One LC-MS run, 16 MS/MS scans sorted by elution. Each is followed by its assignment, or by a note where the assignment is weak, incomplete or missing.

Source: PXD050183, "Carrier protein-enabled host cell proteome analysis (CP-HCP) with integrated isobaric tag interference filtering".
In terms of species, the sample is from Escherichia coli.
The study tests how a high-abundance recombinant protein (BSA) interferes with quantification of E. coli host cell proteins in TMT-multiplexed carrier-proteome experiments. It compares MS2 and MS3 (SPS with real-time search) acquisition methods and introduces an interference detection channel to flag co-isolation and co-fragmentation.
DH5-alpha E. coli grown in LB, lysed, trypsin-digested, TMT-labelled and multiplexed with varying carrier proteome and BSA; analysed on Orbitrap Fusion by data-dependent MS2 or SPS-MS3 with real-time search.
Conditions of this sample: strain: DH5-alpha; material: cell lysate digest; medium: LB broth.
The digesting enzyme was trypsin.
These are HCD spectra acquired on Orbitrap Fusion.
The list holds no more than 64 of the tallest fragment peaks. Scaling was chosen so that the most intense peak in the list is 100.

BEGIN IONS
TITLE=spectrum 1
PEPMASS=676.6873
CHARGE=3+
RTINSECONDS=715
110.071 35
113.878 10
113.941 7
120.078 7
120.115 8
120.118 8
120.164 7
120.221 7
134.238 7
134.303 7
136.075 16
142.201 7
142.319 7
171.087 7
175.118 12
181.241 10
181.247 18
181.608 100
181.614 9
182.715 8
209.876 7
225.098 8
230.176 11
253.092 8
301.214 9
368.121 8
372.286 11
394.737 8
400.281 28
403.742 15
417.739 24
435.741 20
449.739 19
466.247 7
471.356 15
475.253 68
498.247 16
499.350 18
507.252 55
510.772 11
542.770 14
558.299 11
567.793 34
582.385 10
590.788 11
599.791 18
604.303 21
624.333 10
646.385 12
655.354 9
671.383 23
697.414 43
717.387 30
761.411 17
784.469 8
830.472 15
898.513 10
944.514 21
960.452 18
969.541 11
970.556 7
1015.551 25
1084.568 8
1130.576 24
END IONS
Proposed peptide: [TMT6plex]-AVVM[Oxidation]DHDANIIS[Formyl]VSQR
Probability correct: 45%
Other contenders: [TMT6plex]-AVVM[Oxidation]DHDANIISVS[Formyl]QR, probability 45%; none of these, probability 10%
Same sequence; the site is what is uncertain.
Protein match: Glycerol kinase (glpK, P0A6F4)
Neutral mass: 2027.040 Da
Assignments under the best match: 110.071 = Imm-H, 175.118 = y(1), 368.121 = internal DHD, 372.286 = a(2), 400.281 = b(2), 449.739 = b(6)(2+), 471.356 = a(3), 498.247 = b(7)-18(2+), 499.350 = b(3), 507.252 = b(7)(2+), 542.770 = b(8)(2+), 582.385 = b(4)-64, 590.788 = b(9)-18(2+), 599.791 = b(9)(2+), 604.303 = y(5), 646.385 = b(4), 655.354 = prec-64(3+), 697.414 = b(5)-64, 717.387 = y(6), 761.411 = b(5), 830.472 = y(7), 944.514 = y(8), 1015.551 = y(9), 1130.576 = y(10)

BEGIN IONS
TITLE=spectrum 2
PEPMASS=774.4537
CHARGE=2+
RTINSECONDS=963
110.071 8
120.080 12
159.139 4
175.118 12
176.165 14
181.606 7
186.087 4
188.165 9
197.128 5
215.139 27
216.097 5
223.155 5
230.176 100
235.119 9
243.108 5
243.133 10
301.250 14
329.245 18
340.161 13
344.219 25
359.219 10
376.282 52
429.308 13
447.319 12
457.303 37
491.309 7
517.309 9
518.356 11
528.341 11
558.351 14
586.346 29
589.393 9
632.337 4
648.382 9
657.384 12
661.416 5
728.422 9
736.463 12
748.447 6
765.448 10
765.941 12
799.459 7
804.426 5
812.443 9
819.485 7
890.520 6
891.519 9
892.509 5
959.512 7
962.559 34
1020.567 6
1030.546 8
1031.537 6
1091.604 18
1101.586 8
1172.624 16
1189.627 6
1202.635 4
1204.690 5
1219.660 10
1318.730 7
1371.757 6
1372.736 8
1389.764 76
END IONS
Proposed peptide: [TMT6plex]-VQQ[Deamidated]PEFAAAK[TMT6plex]
Probability correct: 99%
Backbone bonds with an ion: 8 of 9
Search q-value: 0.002
Protein match: Isocitrate lyase (aceA, P0A9G6)
Neutral mass: 1546.893 Da
Assignments: 120.080 = Imm-F, 301.250 = a(1), 329.245 = b(1), 376.282 = y(1), 429.308 = a(2), 447.319 = y(2), 457.303 = b(2), 518.356 = y(3), 558.351 = a(3), 586.346 = b(3), 589.393 = y(4), 736.463 = y(5), 765.448 = prec-18(2+), 765.941 = prec-17(2+), 812.443 = b(5), 959.512 = b(6), 962.559 = y(7), 1030.546 = b(7), 1091.604 = y(8), 1101.586 = b(8), 1172.624 = b(9), 1202.635 = y(9)-17, 1219.660 = y(9)

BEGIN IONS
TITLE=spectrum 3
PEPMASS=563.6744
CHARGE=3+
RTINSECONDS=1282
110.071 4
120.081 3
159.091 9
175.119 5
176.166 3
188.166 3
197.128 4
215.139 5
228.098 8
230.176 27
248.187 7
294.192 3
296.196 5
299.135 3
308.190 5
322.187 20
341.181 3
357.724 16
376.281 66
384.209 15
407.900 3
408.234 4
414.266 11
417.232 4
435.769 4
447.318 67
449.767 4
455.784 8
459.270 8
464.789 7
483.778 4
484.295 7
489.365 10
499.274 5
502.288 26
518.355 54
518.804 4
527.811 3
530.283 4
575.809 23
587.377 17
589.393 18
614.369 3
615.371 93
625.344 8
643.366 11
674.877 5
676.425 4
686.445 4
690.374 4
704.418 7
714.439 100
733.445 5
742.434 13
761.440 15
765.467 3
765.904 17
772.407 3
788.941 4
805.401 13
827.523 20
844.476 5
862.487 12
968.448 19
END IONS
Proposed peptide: [TMT6plex]-SAGGIVLTGS[Formyl]AAAK[TMT6plex]
Probability correct: 80%
Other contenders: [TMT6plex]-SAGGIVLT[Formyl]GSAAAK[TMT6plex], probability 5%
Same sequence; the site is what is uncertain.
Protein match: Co-chaperonin GroES (groES, P0A6G1)
Neutral mass: 1688.001 Da
Assignments under the best match: 197.128 = internal LT-18, 215.139 = internal LT, 376.281 = y(1), 447.318 = y(2), 502.288 = b(4), 518.355 = y(3), 587.377 = a(5), 589.393 = y(4), 614.369 = y(11)-17(2+), 615.371 = b(5), 686.445 = a(6), 704.418 = y(5), 714.439 = b(6), 761.440 = y(6), 827.523 = b(7), 844.476 = y(7)-18, 862.487 = y(7)

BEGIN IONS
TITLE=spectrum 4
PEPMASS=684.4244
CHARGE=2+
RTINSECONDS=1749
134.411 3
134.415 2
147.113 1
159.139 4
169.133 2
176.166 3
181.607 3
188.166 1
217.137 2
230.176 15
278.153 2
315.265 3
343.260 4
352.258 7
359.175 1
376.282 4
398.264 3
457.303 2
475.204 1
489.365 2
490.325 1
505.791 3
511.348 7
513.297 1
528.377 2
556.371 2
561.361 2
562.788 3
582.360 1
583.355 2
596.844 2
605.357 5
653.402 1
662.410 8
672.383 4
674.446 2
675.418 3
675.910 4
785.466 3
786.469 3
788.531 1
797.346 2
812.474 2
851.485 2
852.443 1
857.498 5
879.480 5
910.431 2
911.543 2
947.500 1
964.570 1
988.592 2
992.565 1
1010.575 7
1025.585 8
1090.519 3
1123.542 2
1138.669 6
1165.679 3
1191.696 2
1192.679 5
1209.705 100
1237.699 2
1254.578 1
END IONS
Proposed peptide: [TMT6plex]-INVATELK[TMT6plex] + a sodium ion in place of a proton (+21.982 Da) (site open)
Probability correct: 50%
Other contenders: none of these, probability 50%
Neutral mass: 1366.834 Da
Assignments: 315.265 = a(1), 343.260 = b(1), 376.282 = y(1), 457.303 = b(2), 489.365 = y(2), 513.297 = y(7)(2+), 528.377 = a(3), 556.371 = b(3), 675.418 = prec-18(2+), 675.910 = prec-17(2+), 812.474 = y(5), 851.485 = a(6), 879.480 = b(6), 911.543 = y(6), 964.570 = a(7), 992.565 = b(7), 1025.585 = y(7)

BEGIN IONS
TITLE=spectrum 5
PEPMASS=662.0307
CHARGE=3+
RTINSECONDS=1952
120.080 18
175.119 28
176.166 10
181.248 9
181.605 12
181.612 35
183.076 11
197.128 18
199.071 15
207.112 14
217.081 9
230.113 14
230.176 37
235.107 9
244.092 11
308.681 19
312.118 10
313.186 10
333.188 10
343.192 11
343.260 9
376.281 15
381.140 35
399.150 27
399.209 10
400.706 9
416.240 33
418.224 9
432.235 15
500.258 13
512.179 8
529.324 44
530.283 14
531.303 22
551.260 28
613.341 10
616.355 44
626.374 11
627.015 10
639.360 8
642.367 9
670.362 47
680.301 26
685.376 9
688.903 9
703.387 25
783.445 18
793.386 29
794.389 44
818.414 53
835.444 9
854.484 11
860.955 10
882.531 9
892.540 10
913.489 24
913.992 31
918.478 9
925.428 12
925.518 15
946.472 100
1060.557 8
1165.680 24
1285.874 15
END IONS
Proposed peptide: [TMT6plex]-ADISSDQIAAIGIT[Dehydrated]NQR
Probability correct: 65%
Other contenders: none of these, probability 35%
Neutral mass: 1983.070 Da
Assignments: 175.119 = y(1), 313.186 = internal QIA, 399.209 = y(3)-18, 416.240 = b(2), 500.258 = y(4), 529.324 = b(3), 613.341 = y(5), 616.355 = b(4), 670.362 = y(6), 685.376 = b(5)-18, 703.387 = b(5), 783.445 = y(7), 818.414 = b(6), 854.484 = y(8), 918.478 = a(7), 925.518 = y(9), 946.472 = b(7)

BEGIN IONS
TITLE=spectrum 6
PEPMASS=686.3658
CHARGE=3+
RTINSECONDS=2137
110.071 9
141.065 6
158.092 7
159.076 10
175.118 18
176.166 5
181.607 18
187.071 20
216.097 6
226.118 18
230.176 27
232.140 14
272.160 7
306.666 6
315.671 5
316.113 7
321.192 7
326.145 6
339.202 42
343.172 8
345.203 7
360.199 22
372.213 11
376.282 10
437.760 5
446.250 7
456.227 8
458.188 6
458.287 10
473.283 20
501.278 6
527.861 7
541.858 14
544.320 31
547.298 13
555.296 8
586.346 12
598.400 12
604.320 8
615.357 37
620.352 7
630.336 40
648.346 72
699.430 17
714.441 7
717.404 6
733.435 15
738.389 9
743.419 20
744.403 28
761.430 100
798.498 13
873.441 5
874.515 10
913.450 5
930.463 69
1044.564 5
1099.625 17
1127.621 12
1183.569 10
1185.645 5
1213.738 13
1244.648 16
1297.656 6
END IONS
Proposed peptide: [TMT6plex]-DTTTIID[Dehydrated]GVGEEAAIQGR
Probability correct: 85%
Other contenders: none of these, probability 15%
Backbone bonds with an ion: 15 of 17
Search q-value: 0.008
Protein match: Chaperonin GroEL (groEL, P0A6F7)
Neutral mass: 2056.076 Da
Assignments: 158.092 = y(1)-17, 159.076 = internal GE-28, 175.118 = y(1), 187.071 = internal GE, 232.140 = y(2), 316.113 = internal GEE, 343.172 = y(3)-17, 345.203 = b(1), 360.199 = y(3), 446.250 = b(2), 473.283 = y(4), 544.320 = y(5), 547.298 = b(3), 615.357 = y(6), 630.336 = b(4)-18, 648.346 = b(4), 743.419 = b(5)-18, 744.403 = y(7), 761.430 = b(5), 873.441 = y(8), 874.515 = b(6), 913.450 = y(9)-17, 930.463 = y(9), 1099.625 = a(9), 1127.621 = b(9), 1183.569 = y(12)

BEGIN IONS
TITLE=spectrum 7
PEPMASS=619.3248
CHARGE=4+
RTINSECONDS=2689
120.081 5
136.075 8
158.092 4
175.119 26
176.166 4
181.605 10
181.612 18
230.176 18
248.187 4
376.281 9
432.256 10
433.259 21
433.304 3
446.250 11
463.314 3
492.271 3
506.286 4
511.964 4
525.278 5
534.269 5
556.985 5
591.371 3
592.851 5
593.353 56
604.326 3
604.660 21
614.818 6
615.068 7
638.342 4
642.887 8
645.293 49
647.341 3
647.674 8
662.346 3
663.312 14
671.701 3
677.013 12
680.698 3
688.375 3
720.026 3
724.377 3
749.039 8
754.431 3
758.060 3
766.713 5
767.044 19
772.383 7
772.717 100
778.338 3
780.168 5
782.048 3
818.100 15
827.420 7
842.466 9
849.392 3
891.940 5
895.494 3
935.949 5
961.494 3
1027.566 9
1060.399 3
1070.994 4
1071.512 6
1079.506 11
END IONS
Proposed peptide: [TMT6plex]-SEPIK[TMT6plex]GDVLNYDEVMER + a sodium ion in place of a proton (+21.982 Da) (site open)
Probability correct: 40%
Other contenders: none of these, probability 60%
Neutral mass: 2473.270 Da
Assignments: 136.075 = Imm-Y, 158.092 = y(1)-17, 175.119 = y(1), 534.269 = y(4), 593.353 = b(7)(2+), 614.818 = prec-18(4+), 615.068 = prec-17(4+), 642.887 = b(8)(2+), 645.293 = y(10)(2+), 663.312 = y(5), 677.013 = y(15)(3+), 720.026 = y(16)(3+), 1060.399 = y(8)-17

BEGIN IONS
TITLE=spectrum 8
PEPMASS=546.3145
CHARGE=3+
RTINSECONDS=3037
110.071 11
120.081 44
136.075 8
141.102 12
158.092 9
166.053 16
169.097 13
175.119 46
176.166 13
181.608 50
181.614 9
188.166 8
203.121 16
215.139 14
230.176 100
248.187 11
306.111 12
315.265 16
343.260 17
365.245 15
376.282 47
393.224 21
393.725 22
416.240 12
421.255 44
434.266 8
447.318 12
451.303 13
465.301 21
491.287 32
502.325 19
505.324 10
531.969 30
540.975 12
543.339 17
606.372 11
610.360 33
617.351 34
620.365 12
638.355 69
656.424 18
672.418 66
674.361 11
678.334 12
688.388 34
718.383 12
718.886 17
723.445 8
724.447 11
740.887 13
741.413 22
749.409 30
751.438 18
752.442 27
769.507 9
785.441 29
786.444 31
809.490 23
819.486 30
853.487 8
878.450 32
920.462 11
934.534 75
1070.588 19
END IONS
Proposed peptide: [TMT6plex]-GFGFITPADGS[Dehydrated]K[TMT6plex]
Probability correct: 80%
Other contenders: [TMT6plex]-GFGFITPAD[Dehydrated]GSK[TMT6plex], probability 5%; none of these, probability 15%
Same sequence; the site is what is uncertain.
Protein match: Cold shock-like protein CspC (cspC, P0A9Y8)
Neutral mass: 1635.922 Da
Assignments under the best match: 120.081 = Imm-F, 376.282 = y(1), 393.224 = y(6)(2+), 393.725 = y(6)(2+) M+1, 434.266 = b(2), 491.287 = b(3), 502.325 = y(3), 610.360 = a(4), 617.351 = y(4), 638.355 = b(4), 688.388 = y(5), 723.445 = a(5), 751.438 = b(5), 785.441 = y(6)

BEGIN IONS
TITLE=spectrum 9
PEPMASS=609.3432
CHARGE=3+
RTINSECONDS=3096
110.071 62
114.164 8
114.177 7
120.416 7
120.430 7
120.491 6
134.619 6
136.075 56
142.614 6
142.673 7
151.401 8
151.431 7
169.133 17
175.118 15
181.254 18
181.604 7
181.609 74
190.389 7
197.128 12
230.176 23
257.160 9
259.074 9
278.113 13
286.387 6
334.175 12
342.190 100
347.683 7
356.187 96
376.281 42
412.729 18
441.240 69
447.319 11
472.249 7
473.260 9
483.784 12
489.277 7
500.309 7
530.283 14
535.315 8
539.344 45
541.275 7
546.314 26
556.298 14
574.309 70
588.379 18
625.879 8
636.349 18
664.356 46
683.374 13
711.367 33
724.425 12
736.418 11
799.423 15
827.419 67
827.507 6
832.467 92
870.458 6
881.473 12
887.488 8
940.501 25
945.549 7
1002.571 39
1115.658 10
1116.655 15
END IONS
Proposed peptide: [TMT6plex]-GGT[Formyl]THLGLPVFNTVR
Probability correct: 80%
Other contenders: [TMT6plex]-GGTT[Formyl]HLGLPVFNTVR, probability 5%; none of these, probability 15%
Same sequence; the site is what is uncertain.
Protein match: Succinate--CoA ligase [ADP-forming] subunit alpha (sucD, P0AGF1)
Neutral mass: 1825.008 Da
Assignments under the best match: 110.071 = Imm-H, 169.133 = internal PV-28, 175.118 = y(1), 197.128 = internal PV, 257.160 = y(2)-17, 356.187 = b(5)(2+), 412.729 = b(6)(2+), 441.240 = b(7)(2+), 472.249 = y(4)-17, 473.260 = b(3), 489.277 = y(4), 546.314 = b(9)(2+), 556.298 = b(4)-18, 574.309 = b(4), 636.349 = y(5), 683.374 = a(5), 711.367 = b(5), 832.467 = y(7), 881.473 = b(7), 945.549 = y(8), 1002.571 = y(9), 1115.658 = y(10)

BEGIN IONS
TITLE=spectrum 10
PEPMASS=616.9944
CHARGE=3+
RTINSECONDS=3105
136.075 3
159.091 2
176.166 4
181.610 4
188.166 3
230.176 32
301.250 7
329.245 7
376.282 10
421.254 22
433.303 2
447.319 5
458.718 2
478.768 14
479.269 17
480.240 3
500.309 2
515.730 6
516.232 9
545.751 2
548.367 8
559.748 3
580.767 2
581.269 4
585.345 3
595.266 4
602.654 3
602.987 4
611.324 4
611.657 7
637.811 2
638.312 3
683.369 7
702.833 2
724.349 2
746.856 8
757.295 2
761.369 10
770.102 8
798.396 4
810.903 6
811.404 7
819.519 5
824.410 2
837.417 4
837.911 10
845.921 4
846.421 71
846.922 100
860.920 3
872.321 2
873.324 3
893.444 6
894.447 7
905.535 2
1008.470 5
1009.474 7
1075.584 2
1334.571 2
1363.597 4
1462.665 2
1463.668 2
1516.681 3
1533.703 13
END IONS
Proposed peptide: [TMT6plex]-VGNFMDDSAITAK[TMT6plex] with a sodium ion in place of a proton (+21.982 Da); the site is not settled
Probability correct: 40%
Other contenders: none of these, probability 60%
Neutral mass: 1847.961 Da
Assignments: 301.250 = a(1), 329.245 = b(1), 376.282 = y(1), 447.319 = y(2), 478.768 = y(7)(2+), 479.269 = y(7)(2+) M+1, 500.309 = b(3), 548.367 = y(3), 611.324 = prec-17(3+), 611.657 = prec-17(3+) M+1, 819.519 = y(6), 893.444 = b(6)

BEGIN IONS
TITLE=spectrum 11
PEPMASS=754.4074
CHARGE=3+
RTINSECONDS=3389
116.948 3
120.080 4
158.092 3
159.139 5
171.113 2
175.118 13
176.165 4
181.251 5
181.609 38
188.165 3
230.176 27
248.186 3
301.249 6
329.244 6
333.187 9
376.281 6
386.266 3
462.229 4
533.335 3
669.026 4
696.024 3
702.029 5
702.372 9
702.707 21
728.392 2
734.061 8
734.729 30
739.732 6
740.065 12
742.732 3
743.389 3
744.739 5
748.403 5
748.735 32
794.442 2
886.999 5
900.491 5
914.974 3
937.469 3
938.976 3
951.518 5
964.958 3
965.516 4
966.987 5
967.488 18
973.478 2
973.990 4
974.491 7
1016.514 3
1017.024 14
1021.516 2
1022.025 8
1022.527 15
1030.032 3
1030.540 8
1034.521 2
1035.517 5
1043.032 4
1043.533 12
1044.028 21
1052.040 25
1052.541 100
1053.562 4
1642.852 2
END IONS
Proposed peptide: [TMT6plex]-VGFFNPIASEK[TMT6plex]EEGTR with a sodium ion in place of a proton (+21.982 Da) (unlocalised)
Probability correct: 40%
Other contenders: none of these, probability 60%
Neutral mass: 2260.200 Da
Assignments: 120.080 = Imm-F, 158.092 = y(1)-17, 175.118 = y(1), 301.249 = a(1), 329.244 = b(1), 333.187 = y(3), 386.266 = b(2), 462.229 = y(4), 533.335 = b(3), 748.403 = prec-18(3+), 748.735 = prec-17(3+), 794.442 = b(5), 900.491 = b(12)(2+), 966.987 = y(15)(2+), 1035.517 = b(15)-17(2+), 1044.028 = b(15)(2+)

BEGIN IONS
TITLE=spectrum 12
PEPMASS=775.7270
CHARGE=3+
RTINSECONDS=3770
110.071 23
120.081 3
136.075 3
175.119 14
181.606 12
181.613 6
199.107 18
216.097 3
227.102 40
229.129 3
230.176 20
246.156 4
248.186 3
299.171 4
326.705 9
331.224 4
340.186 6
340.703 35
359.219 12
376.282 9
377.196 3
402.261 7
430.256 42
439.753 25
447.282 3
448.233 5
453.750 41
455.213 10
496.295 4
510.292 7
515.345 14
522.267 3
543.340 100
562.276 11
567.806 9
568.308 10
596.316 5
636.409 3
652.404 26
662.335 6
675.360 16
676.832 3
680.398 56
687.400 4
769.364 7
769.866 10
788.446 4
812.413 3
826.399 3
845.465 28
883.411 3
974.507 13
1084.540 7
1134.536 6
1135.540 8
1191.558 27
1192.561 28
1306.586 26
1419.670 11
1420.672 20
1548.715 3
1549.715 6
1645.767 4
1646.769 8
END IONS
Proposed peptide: [TMT6plex]-EALHPEIDGC[Carbamidomethyl]EGILNAMAR
Probability correct: 99%
Backbone bonds with an ion: 17 of 18
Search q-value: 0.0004
Protein match: D-mannonate oxidoreductase (uxuB, P39160)
Neutral mass: 2324.159 Da
Assignments: 110.071 = Imm-H, 175.119 = y(1), 199.107 = internal PE-28, 227.102 = internal PE, 229.129 = y(2)-17, 246.156 = y(2), 299.171 = internal LNA, 340.186 = internal PEI, 340.703 = b(4)(2+), 377.196 = y(3), 402.261 = a(2), 430.256 = b(2), 448.233 = y(4), 453.750 = b(6)(2+), 455.213 = internal PEID, 510.292 = b(7)(2+), 515.345 = a(3), 543.340 = b(3), 562.276 = y(5), 567.806 = b(8)(2+), 568.308 = b(8)(2+) M+1, 596.316 = b(9)(2+), 675.360 = y(6), 680.398 = b(4), 769.364 = b(12)(2+), 769.866 = b(12)(2+) M+1, 788.446 = y(7), 845.465 = y(8), 883.411 = y(16)-17(2+), 974.507 = y(9), 1134.536 = y(10), 1135.540 = y(10) M+1, 1191.558 = y(11), 1192.561 = y(11) M+1, 1306.586 = y(12), 1419.670 = y(13), 1548.715 = y(14), 1645.767 = y(15)

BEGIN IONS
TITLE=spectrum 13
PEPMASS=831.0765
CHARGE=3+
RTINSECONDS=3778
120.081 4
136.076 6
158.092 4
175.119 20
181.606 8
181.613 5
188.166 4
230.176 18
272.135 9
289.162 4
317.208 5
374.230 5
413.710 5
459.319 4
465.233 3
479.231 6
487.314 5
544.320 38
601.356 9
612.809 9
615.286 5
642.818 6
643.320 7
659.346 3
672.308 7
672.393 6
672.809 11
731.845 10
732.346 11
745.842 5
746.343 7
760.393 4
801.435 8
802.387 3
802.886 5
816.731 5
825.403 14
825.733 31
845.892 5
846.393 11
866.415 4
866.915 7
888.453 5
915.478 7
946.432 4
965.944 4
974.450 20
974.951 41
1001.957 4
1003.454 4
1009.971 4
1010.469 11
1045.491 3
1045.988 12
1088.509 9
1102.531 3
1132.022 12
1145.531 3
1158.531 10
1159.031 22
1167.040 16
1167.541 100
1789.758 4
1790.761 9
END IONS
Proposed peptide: [TMT6plex]-SGLNAENYENFIQTDAAINR with a sodium ion in place of a proton (+21.982 Da) (unlocalised)
Probability correct: 90%
Protein match: Periplasmic serine endoprotease DegP (degP, P0C0V1)
Neutral mass: 2490.208 Da
Assignments: 120.081 = Imm-F, 136.076 = Imm-Y, 158.092 = y(1)-17, 175.119 = y(1), 272.135 = y(2)-17, 289.162 = y(2), 317.208 = b(1), 374.230 = b(2), 459.319 = a(3), 487.314 = b(3), 544.320 = y(5), 601.356 = b(4), 659.346 = y(6), 672.393 = b(5), 760.393 = y(7), 801.435 = b(6), 825.403 = prec-17(3+), 825.733 = prec-17(3+) M+1, 845.892 = y(14)(2+), 888.453 = y(8), 915.478 = b(7)

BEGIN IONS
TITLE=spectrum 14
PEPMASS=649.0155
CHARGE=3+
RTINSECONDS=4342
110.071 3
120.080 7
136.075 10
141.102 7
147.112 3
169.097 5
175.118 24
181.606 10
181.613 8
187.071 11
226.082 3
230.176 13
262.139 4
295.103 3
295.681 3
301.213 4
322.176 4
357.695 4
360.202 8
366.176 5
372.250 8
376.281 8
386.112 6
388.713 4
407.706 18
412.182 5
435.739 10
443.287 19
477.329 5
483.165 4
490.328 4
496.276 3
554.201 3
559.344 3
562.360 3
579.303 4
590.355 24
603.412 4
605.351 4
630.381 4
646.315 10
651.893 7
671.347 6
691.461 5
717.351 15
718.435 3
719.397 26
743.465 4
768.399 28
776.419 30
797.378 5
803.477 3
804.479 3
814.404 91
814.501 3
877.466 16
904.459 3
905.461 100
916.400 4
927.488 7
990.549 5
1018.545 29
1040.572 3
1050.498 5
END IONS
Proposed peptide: [TMT6plex]-AAAFEGELIPAS[Formyl]QIDR
Probability correct: 85%
Other contenders: none of these, probability 15%
Backbone bonds with an ion: 12 of 15
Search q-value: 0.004
Protein match: Large ribosomal subunit protein uL10 (rplJ, P0A7J5)
Neutral mass: 1944.025 Da
Assignments: 120.080 = Imm-F, 141.102 = internal PA-28, 169.097 = internal PA, 175.118 = y(1), 187.071 = internal EG, 301.213 = b(1), 372.250 = b(2), 407.706 = y(7)(2+), 412.182 = internal PAS[Formyl]Q, 443.287 = b(3), 562.360 = a(4), 590.355 = b(4), 646.315 = y(5), 717.351 = y(6), 719.397 = b(5), 776.419 = b(6), 797.378 = y(7)-17, 814.404 = y(7), 877.466 = a(7), 905.461 = b(7), 927.488 = y(8), 990.549 = a(8), 1018.545 = b(8), 1040.572 = y(9)

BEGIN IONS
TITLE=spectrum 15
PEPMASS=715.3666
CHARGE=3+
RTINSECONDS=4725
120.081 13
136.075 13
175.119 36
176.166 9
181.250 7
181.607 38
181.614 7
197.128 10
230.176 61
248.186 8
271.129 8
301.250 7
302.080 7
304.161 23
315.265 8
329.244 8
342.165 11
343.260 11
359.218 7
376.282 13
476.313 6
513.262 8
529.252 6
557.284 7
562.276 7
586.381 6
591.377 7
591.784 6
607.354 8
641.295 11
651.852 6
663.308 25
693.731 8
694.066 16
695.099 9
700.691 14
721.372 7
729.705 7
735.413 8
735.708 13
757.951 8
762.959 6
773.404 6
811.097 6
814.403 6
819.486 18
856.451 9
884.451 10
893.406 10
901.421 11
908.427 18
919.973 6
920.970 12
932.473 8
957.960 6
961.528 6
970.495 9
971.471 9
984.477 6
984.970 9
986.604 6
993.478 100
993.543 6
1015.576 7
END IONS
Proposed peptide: none found
Neutral mass: 2143.078 Da

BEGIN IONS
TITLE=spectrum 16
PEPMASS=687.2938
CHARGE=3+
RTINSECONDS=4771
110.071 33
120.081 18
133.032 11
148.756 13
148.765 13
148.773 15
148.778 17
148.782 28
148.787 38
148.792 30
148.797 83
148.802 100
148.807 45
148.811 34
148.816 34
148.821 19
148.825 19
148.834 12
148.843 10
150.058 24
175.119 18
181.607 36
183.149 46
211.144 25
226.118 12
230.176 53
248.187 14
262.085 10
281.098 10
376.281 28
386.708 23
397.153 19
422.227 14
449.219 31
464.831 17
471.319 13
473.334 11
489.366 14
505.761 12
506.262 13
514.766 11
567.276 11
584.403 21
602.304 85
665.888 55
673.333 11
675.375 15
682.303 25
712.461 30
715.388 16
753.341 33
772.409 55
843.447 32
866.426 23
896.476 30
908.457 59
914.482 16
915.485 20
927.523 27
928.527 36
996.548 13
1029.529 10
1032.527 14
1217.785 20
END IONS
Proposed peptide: [TMT6plex]-DAADLGAAGGMGGMGGM[Oxidation]GGMM
Probability correct: 30%
Other contenders: [TMT6plex]-DAADLGAAGGMGGM[Oxidation]GGMGGMM, probability 30%; [TMT6plex]-DAADLGAAGGM[Oxidation]GGMGGMGGMM, probability 25%; [TMT6plex]-DAADLGAAGGMGGMGGMGGM[Oxidation]M, probability 5%
Same sequence; the site is what is uncertain.
Protein match: Chaperonin GroEL (groEL, P0A6F7)
Neutral mass: 2058.860 Da
Assignments under the best match: 150.058 = y(1), 281.098 = y(2), 602.304 = b(4), 715.388 = b(5), 772.409 = b(6), 843.447 = b(7), 896.476 = b(8)-18, 914.482 = b(8)